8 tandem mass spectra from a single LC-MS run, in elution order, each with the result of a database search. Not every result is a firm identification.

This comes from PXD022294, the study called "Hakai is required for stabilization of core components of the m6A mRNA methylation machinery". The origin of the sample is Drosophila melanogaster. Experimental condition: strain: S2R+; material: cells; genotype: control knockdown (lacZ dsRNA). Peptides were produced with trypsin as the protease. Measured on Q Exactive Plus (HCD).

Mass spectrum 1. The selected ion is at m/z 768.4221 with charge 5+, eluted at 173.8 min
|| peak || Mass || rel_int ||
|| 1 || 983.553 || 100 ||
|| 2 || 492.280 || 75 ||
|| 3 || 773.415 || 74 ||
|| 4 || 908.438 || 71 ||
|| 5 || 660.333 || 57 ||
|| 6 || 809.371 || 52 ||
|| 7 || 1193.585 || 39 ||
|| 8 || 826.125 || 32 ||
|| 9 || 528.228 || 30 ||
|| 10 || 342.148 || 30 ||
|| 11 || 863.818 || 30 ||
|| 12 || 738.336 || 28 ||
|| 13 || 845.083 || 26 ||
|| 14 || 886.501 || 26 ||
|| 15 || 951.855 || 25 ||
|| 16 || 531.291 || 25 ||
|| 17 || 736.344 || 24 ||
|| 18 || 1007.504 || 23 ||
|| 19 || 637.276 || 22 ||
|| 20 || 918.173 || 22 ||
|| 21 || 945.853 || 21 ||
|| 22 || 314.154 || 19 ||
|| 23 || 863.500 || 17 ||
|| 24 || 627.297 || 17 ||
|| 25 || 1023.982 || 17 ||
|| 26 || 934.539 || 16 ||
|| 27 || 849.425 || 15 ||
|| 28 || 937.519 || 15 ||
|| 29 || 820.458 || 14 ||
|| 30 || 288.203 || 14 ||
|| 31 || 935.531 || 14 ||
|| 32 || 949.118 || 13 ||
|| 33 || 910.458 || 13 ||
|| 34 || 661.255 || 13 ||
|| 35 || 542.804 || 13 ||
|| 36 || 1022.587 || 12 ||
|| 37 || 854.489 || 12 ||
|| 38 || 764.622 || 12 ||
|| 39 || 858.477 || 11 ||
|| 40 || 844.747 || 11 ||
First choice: LLAQHGIHAERPPFGIKN(deam)PQTGLIYTPLIENEIR isolated at M+1 - about even or LLAQHGIHAERPPFGIKNPQ(deam)TGLIYTPLIENEIR isolated at M+1 - less likely or LLAQ(deam)HGIHAERPPFGIKNPQTGLIYTPLIENEIR isolated at M+1 - less likely
Peak identities (top candidate): 288.20 [y_2]; 531.29 [y_4]; 660.33 [y_5]; 773.42 [y_6]; 886.50 [y_7]; 983.55 [y_8]; 492.28 [y_8^2]; 542.80 [y_9^2]; 764.62 [prec-18^5]

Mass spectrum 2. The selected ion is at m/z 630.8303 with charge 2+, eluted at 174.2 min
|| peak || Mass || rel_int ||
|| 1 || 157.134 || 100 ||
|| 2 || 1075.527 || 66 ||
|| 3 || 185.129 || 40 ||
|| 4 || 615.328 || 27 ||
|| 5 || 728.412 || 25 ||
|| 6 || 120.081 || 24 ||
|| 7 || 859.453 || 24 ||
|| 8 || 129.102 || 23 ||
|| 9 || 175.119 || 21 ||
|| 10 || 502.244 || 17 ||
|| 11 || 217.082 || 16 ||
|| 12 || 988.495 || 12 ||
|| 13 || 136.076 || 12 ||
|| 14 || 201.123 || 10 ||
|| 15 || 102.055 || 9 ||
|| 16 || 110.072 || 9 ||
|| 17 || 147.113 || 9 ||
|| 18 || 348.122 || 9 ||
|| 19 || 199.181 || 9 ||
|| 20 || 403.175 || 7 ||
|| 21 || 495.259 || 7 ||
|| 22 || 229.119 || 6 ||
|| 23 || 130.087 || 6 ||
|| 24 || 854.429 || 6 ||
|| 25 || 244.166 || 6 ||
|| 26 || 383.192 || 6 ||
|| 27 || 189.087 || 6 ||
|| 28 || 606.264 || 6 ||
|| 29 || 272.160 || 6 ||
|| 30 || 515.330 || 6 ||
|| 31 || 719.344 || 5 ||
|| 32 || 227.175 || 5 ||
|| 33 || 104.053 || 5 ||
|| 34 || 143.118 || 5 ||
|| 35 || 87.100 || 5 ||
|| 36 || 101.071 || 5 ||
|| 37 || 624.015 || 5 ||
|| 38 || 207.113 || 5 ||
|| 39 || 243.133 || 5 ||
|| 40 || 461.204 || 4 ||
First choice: AISEMLIVC(nem)R isolated at M+1 - almost certain
Monoisotopic mass: 1258.6414 Da
Bonds covered: 8 of 9
Peak identities: 175.12 [y_1]; 403.18 [y_2]; 502.24 [y_3]; 615.33 [y_4]; 728.41 [y_5]; 859.45 [y_6]; 988.50 [y_7]; 1075.53 [y_8]; 185.13 [b_2]; 272.16 [b_3]; 383.19 [b_4-18]; 157.13 [a_2]; 244.17 [a_3]; 189.09 [int SE-28]; 199.18 [int LI-28]; 201.12 [int IS]; 217.08 [int SE]; 227.18 [int LI]; 348.12 [int SEM]; 461.20 [int ISEM]; 102.06 [E immonium]; 104.05 [M immonium]

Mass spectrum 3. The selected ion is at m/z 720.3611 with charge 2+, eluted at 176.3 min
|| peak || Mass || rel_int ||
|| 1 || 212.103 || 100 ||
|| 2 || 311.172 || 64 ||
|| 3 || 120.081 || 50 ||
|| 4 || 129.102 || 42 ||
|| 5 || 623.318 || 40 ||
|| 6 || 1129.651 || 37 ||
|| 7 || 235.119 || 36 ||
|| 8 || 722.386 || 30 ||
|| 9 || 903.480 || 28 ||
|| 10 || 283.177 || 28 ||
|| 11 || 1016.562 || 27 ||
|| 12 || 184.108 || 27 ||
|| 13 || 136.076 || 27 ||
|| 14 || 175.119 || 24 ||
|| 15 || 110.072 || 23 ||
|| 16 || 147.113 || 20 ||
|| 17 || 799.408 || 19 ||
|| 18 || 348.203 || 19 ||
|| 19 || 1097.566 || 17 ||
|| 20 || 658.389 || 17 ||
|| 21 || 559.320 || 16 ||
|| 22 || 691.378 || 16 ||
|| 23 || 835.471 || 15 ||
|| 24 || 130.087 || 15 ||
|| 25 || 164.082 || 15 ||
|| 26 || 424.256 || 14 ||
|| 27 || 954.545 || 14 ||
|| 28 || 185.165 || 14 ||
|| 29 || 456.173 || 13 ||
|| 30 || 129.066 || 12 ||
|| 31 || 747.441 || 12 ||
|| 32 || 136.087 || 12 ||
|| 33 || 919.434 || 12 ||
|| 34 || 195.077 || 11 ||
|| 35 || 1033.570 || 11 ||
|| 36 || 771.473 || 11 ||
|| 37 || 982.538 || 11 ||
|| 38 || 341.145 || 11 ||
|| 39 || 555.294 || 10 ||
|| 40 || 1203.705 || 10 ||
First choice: NPEDFLVSTLM(ox)R isolated at M+2 - almost certain
Monoisotopic mass: 1436.6970 Da
Bonds covered: 7 of 11
Peak identities: 175.12 [y_1]; 623.32 [y_5]; 722.39 [y_6]; 835.47 [y_7]; 982.54 [y_8]; 1097.57 [y_9]; 212.10 [b_2]; 341.15 [b_3]; 456.17 [b_4]; 559.32 [y_5-64]; 658.39 [y_6-64]; 771.47 [y_7-64]; 1033.57 [y_9-64]; 195.08 [b_2-17]; 184.11 [a_2]; 120.08 [F immonium]

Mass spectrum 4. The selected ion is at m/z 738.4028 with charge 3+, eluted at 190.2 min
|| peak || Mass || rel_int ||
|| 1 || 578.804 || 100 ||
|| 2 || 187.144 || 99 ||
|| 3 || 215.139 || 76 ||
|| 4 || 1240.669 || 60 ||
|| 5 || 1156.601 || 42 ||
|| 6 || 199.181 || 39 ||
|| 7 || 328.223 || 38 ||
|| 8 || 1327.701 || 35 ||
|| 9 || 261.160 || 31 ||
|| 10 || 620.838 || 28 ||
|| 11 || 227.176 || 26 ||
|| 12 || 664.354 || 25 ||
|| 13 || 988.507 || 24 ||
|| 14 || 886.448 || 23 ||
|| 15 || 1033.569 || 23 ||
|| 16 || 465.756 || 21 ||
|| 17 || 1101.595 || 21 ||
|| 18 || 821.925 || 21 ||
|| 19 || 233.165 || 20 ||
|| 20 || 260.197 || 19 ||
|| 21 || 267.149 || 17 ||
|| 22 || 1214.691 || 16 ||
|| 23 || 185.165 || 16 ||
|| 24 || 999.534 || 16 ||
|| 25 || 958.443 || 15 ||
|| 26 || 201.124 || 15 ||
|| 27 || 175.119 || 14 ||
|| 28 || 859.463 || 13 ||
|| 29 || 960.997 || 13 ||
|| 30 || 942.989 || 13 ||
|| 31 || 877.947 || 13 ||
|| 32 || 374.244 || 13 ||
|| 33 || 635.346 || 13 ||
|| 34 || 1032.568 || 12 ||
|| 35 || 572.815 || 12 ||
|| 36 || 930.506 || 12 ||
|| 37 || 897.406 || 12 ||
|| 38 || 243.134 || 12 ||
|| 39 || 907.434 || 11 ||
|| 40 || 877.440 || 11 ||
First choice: TILLESDISPFEVNHSGLIK isolated at M+1 - highly likely
Monoisotopic mass: 2211.1787 Da
Bonds covered: 8 of 19
Peak identities: 260.20 [y_2]; 187.14 [y_3^2]; 1240.67 [y_11]; 620.84 [y_11^2]; 1327.70 [y_12]; 664.35 [y_12^2]; 821.93 [y_15^2]; 886.45 [y_16^2]; 942.99 [y_17^2]; 999.53 [y_18^2]; 215.14 [b_2]; 328.22 [b_3]; 877.44 [y_16-18^2]; 199.18 [int IL-28]; 201.12 [int IS]; 227.18 [int IL]; 243.13 [int LE]; 877.95 [y_16-18^2 iso1]

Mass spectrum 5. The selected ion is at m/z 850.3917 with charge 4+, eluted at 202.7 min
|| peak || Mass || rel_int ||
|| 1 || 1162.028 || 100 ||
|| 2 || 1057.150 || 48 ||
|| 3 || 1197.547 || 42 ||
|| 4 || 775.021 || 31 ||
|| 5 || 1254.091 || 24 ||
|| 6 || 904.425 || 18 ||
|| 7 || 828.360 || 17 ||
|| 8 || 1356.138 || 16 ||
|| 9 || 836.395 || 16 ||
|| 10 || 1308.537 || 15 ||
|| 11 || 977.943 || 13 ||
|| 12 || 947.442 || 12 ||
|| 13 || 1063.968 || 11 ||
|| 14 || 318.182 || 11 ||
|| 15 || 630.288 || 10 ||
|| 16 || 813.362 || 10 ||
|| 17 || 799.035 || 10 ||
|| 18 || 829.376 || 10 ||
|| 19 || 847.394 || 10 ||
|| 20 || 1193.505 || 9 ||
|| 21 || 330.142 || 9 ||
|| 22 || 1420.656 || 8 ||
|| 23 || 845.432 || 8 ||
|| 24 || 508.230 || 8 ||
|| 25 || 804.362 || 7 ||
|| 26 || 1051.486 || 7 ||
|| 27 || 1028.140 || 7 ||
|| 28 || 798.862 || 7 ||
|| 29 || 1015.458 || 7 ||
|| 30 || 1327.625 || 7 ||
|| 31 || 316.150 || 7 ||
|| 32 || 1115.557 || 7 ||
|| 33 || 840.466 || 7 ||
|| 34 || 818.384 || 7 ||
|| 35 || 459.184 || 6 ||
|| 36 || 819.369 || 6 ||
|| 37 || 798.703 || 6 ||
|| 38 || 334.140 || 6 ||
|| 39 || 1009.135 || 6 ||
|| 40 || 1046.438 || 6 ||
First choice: DISGGQEGFLAPVGDKDQFKDFC(nem)SQSC(nem)LR isolated at M+1 - almost certain
Monoisotopic mass: 3396.5391 Da
Bonds covered: 15 of 28
Peak identities: 818.38 [y_6]; 1046.44 [y_7]; 1193.51 [y_8]; 1308.54 [y_9]; 977.94 [y_14^2]; 1063.97 [y_16^2]; 1162.03 [y_18^2]; 775.02 [y_18^3]; 1197.55 [y_19^2]; 798.70 [y_19^3]; 1254.09 [y_20^2]; 836.40 [y_20^3]; 1327.63 [y_21^2]; 1356.14 [y_22^2]; 904.43 [y_22^3]; 1420.66 [y_23^2]; 947.44 [y_23^3]; 1009.14 [y_25^3]; 1028.14 [y_26^3]; 1057.15 [y_27^3]; 316.15 [b_3]; 318.18 [int GFL]; 330.14 [int SGGQ]; 334.14 [int EGF]; 799.04 [y_19^3 iso1]

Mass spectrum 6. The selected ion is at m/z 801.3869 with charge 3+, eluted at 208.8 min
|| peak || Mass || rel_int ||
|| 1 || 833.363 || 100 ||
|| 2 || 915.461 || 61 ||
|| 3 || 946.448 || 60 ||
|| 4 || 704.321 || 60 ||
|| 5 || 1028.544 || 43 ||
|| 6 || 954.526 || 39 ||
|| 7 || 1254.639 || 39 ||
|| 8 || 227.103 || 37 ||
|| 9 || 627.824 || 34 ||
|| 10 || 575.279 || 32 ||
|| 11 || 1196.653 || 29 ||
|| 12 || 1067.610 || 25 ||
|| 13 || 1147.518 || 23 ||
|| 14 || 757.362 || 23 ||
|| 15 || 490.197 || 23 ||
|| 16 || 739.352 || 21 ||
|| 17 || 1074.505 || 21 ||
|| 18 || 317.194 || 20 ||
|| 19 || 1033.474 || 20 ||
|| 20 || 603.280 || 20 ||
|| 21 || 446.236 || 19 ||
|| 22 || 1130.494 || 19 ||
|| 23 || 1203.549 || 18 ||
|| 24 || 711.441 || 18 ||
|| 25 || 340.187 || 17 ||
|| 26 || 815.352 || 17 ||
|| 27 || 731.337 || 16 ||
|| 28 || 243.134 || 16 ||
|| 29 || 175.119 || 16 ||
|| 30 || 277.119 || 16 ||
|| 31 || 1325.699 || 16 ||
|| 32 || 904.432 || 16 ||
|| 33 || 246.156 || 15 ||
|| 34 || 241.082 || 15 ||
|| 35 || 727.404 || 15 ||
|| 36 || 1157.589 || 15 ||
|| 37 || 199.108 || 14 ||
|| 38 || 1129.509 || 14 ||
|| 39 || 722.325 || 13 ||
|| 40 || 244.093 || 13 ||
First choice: QHYQSIFENPEILAQIC(nem)DK isolated at M+1 - almost certain
Monoisotopic mass: 2400.1420 Da
Bonds covered: 10 of 18
Peak identities: 490.20 [y_3]; 603.28 [y_4]; 731.34 [y_5]; 915.46 [y_7]; 1028.54 [y_8]; 1157.59 [y_9]; 1254.64 [y_10]; 627.82 [y_10^2]; 757.36 [b_6]; 904.43 [b_7]; 1033.47 [b_8]; 1147.52 [b_9]; 739.35 [b_6-18]; 1129.51 [b_9-18]; 1130.49 [b_9-17]; 340.19 [int PEI]

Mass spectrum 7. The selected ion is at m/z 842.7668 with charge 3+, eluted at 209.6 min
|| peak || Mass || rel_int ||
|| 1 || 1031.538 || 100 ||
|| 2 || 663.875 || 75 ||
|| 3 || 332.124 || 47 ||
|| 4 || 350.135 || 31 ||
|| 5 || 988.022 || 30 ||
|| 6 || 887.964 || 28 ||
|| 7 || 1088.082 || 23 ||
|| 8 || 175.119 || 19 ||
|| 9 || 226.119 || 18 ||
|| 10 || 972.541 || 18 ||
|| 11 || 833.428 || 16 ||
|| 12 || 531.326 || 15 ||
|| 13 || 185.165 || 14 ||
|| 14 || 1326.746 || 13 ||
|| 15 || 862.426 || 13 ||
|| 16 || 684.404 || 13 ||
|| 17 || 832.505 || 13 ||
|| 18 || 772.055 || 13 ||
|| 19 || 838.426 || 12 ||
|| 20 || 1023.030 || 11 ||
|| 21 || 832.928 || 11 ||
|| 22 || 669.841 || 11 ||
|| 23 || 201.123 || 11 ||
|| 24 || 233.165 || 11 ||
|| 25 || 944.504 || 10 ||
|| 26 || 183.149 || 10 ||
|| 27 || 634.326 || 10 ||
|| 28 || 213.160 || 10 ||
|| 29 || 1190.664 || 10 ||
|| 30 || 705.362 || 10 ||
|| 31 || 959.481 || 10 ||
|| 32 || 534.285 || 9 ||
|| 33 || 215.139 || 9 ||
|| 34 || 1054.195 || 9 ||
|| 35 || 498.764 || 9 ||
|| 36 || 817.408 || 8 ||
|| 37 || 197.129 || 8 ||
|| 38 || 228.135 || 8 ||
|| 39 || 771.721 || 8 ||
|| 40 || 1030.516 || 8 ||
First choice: DSFISSIVNLETDKITDDVREK isolated at M+2 - highly likely
Monoisotopic mass: 2523.2704 Da
Bonds covered: 8 of 21
Peak identities: 531.33 [y_4]; 862.43 [y_7]; 838.43 [y_14^2]; 887.96 [y_15^2]; 944.50 [y_16^2]; 988.02 [y_17^2]; 1031.54 [y_18^2]; 1088.08 [y_19^2]; 350.14 [b_3]; 1023.03 [y_18-17^2]; 332.12 [b_3-18]; 185.17 [int IV-28]; 197.13 [int IT-18]; 201.12 [int IS]; 213.16 [int IV]; 215.14 [int IT]; 228.14 [int NL]

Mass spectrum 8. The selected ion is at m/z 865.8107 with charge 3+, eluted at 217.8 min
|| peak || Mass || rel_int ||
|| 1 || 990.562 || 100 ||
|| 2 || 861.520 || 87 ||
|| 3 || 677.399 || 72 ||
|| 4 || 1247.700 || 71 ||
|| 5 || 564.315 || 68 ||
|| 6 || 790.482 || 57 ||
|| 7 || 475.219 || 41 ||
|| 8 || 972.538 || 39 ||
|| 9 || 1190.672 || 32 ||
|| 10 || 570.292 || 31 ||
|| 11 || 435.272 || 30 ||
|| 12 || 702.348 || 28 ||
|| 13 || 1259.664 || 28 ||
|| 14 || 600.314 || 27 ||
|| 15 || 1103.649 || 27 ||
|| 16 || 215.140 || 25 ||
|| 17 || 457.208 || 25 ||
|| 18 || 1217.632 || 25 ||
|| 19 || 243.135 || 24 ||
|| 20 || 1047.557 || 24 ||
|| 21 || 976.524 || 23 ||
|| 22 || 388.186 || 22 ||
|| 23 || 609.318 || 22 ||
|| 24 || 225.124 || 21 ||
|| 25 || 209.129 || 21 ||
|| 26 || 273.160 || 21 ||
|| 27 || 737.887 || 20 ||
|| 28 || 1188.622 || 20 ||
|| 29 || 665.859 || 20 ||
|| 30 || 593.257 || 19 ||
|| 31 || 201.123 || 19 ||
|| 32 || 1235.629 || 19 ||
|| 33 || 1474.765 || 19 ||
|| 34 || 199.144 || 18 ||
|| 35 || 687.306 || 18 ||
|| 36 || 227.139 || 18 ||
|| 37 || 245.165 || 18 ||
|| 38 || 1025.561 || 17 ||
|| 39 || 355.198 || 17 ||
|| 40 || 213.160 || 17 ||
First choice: (ac)-LAQTGVHVQASTLGSLEALLEFLR - more likely than not
Peak identities: 435.27 [y_3]; 564.32 [y_4]; 677.40 [y_5]; 790.48 [y_6]; 861.52 [y_7]; 990.56 [y_8]; 1103.65 [y_9]; 1190.67 [y_10]; 1247.70 [y_11]; 227.14 [b_2]; 355.20 [b_3]; 976.52 [b_9]; 1047.56 [b_10]; 1235.63 [b_12]; 209.13 [b_2-18]; 1217.63 [b_12-18]; 609.32 [b_12-18^2]; 665.86 [b_13-18^2]; 1474.77 [b_15-18]; 737.89 [b_15-18^2]; 199.14 [a_2]; 201.12 [int SL]; 215.14 [int TL]; 225.12 [int LE-18]; 243.14 [int LE]